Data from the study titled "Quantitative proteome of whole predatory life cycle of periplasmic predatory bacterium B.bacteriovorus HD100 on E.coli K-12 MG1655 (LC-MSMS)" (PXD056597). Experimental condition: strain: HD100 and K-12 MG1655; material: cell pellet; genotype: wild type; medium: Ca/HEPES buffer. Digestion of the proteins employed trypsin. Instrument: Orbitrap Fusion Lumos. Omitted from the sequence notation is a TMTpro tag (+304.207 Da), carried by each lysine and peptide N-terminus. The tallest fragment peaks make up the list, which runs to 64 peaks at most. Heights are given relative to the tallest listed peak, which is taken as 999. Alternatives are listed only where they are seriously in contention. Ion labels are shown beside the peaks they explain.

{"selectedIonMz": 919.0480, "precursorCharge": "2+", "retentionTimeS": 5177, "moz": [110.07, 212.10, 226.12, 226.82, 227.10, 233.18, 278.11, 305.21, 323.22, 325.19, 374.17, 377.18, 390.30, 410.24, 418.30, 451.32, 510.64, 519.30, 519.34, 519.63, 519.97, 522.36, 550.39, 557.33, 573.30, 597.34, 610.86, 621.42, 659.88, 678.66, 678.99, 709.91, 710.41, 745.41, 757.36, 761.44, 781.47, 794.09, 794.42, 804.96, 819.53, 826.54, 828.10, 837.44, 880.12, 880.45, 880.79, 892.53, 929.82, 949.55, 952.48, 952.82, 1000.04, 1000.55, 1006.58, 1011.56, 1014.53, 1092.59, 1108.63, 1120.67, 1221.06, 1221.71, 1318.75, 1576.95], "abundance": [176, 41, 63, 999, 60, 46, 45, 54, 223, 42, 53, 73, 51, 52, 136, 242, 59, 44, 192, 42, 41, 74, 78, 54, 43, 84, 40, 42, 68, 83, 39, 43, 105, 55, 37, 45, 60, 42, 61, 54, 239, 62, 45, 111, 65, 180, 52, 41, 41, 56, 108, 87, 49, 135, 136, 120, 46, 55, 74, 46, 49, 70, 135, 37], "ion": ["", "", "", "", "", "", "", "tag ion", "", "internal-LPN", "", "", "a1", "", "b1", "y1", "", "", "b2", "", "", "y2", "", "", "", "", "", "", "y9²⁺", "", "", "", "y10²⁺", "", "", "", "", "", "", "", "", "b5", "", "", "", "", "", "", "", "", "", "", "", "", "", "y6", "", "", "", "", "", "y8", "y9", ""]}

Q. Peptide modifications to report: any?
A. The answer is no.

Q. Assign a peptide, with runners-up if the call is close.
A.
1. LTPPLPNFMAK (confidence 99%)

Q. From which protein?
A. Soluble lytic murein transglycosylase (Bd1285, Q6MNH0), residues 58 to 68.

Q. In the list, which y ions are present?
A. y1, y2, y6, y8, y9 and y10.

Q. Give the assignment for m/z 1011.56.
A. For m/z 1011.56, the assignment is y6: the last 6 residues (PNFMAK), charge 1+.